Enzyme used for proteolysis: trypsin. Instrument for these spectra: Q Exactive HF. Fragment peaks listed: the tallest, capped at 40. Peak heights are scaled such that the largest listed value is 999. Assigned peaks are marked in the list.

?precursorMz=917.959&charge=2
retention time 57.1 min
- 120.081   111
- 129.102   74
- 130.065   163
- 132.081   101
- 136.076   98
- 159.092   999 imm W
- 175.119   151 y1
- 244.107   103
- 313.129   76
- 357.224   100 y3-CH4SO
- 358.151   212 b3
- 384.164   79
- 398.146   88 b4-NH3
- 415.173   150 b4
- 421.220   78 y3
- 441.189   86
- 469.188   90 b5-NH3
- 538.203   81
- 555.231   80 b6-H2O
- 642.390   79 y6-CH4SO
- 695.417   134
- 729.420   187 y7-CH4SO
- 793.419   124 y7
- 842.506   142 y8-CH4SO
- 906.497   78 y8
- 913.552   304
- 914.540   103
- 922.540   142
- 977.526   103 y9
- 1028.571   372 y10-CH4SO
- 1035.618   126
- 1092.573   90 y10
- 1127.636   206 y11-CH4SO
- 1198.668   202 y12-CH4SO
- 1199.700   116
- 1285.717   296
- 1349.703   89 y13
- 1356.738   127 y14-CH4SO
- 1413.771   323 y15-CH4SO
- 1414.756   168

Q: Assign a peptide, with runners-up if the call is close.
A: NGWGASAVDALSTAIVM[Oxidation]R
Reliability: confident

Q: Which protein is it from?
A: Probable mannosyl-oligosaccharide alpha-1,2-mannosidase 1B (mns1B, Q4WRZ5, Aspergillus fumigatus), residues 69 to 86; it is shared, with other genes numbering 5.

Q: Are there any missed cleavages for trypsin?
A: Missed sites: 0.